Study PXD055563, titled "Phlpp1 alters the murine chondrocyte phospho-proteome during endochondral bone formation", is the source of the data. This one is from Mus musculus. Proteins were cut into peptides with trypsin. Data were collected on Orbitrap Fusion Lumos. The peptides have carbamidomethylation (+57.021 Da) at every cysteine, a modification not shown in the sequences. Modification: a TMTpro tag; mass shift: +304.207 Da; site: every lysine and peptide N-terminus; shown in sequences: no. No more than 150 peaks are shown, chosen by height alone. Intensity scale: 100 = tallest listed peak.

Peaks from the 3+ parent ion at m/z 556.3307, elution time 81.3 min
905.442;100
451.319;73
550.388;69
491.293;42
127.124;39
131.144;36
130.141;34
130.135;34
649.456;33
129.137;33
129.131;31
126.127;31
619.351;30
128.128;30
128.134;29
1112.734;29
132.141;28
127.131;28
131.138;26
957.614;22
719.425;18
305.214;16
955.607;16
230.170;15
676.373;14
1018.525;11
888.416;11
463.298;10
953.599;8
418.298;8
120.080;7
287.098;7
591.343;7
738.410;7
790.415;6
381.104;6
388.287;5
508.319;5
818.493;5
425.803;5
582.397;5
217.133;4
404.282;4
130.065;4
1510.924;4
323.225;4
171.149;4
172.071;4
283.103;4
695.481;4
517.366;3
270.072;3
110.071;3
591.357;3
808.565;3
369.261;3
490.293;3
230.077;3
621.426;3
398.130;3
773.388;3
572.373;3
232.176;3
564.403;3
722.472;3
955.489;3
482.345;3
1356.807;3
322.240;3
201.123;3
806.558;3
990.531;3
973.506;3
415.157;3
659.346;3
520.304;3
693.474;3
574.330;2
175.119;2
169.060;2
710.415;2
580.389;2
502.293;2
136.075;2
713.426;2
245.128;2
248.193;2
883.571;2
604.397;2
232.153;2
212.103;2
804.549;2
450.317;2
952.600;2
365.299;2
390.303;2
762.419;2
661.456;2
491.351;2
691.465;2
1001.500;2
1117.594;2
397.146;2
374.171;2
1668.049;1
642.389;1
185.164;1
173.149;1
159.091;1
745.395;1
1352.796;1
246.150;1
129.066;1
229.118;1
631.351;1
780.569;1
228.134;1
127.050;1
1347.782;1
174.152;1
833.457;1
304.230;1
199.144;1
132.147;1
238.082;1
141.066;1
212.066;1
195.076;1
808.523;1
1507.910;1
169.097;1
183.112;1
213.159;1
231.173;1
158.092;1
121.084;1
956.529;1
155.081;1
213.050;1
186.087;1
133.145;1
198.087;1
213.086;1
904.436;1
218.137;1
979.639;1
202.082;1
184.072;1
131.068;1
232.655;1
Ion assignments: 451.319 y1, 550.388 y2, 649.456 y3, 491.293 b1, 619.351 b2, 676.373 b3, 790.415 b4, 905.442 b5, 1018.525 b6, 1117.594 b7, 659.346 b3-NH3, 773.388 b4-NH3, 888.416 b5-NH3, 1001.500 b6-NH3, 463.298 a1, 591.357 a2, 762.419 a4, 990.531 a6, 158.092 int. QG-CO, 171.149 int. VV-CO, 172.071 int. GN, 185.164 int. IV-CO, 186.087 int. QG, 199.144 int. VV, 201.123 int. DI-CO, 202.082 int. ND-CO, 213.159 int. IV, 229.118 int. DI, 230.077 int. ND, 287.098 int. GND, 415.157 int. QGND, 159.091 imm(W), 305.214 intact tag, 126.127 reporter ion, 127.124 reporter ion, 127.131 reporter ion, 128.128 reporter ion, 128.134 reporter ion, 129.131 reporter ion, 129.137 reporter ion, 130.135 reporter ion, 130.141 reporter ion, 131.138 reporter ion, 131.144 reporter ion, 132.141 reporter ion, 132.147 reporter ion, 133.145 reporter ion
Peptide call: WQGNDIVVK
Confidence in the match: 99%
Molecular formula: C64[13C]14H125N15[15N]4O20
Monoisotopic mass: 1665.9699 Da
Mass error: +0.2 ppm
Matched intensity: 72%
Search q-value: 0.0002
Source protein: Scaffold protein ILK (Ilk, O55222)
Protein's organism: Mus musculus